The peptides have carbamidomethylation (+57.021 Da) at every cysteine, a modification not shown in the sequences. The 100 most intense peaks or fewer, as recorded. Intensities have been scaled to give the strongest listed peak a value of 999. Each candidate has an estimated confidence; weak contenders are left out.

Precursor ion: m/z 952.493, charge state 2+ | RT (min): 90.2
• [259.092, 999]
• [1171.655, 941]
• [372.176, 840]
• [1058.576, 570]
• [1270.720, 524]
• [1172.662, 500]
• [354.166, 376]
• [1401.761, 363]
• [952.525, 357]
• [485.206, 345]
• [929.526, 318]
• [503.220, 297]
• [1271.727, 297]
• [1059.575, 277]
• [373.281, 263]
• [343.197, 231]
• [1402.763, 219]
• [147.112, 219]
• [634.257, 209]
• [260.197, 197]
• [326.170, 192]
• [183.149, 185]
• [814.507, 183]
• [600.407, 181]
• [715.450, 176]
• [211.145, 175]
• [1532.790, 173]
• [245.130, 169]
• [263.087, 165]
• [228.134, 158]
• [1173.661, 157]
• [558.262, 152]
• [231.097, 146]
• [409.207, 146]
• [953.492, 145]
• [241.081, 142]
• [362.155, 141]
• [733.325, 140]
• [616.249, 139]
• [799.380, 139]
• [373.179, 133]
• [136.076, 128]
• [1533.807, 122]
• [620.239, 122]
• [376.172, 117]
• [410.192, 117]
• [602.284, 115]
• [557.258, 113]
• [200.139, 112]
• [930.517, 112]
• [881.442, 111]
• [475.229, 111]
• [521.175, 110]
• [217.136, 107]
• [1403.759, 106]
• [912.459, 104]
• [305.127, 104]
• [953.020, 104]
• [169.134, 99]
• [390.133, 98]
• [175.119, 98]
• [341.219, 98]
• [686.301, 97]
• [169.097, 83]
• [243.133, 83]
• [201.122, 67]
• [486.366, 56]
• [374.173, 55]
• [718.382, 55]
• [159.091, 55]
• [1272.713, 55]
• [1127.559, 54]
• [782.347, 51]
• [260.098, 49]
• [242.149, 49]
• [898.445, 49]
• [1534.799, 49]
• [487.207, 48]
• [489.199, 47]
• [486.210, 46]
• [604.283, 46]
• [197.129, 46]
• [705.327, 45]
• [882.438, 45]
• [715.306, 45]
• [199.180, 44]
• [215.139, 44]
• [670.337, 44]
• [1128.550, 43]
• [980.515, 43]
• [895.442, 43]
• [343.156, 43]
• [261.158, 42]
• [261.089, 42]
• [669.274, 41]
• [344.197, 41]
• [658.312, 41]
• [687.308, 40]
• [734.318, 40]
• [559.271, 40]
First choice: EEIMMVLEDVDNILLK
Probability: 99%
Modified residues: none
Molecular formula: C83H142N18O28S2
Theoretical neutral mass: 1902.9682 Da
Explained intensity: 68%
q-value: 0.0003
Organism: Psylliodes chrysocephalus
Peak annotations: y1 = 147.112, NI-28 internal = 200.139, EI-28 internal = 215.139, IM-28 internal = 217.136, NI internal = 228.134, a2 = 231.097, b2-18 = 241.081, EI internal = 243.133, IM internal = 245.130, b2 = 259.092, b2 M+1 = 260.098, y2 = 260.197, MM internal = 263.087, NIL internal = 341.219, b3-18 = 354.166, MMV internal = 362.155, b3 = 372.176, b3 M+1 = 373.179, y3 = 373.281, EIM internal = 374.173, IMM internal = 376.172, b4-18 = 485.206, b4-18 M+1 = 486.210, y4 = 486.366, b4 = 503.220, y5 = 600.407, b5-18 = 616.249, b5 = 634.257, a6 = 705.327, b6-18 = 715.306, b6 = 733.325, y7 = 814.507, y8 = 929.526, y9 = 1058.576, y9 M+1 = 1059.575, y10 = 1171.655, y10 M+1 = 1172.662, y10 M+2 = 1173.661, y11 = 1270.720, y11 M+1 = 1271.727, y12 = 1401.761, y12 M+1 = 1402.763, y12 M+2 = 1403.759, y13 = 1532.790

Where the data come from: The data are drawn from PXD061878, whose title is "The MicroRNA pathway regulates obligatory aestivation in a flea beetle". Sample organism: Psylliodes chrysocephalus. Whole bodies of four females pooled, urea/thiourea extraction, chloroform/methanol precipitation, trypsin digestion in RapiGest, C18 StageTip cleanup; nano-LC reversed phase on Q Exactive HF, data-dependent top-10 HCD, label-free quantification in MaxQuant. Sample details: material: whole body, adult females (pool of 4). Digestion was done with trypsin. Ion dissociation was performed by HCD.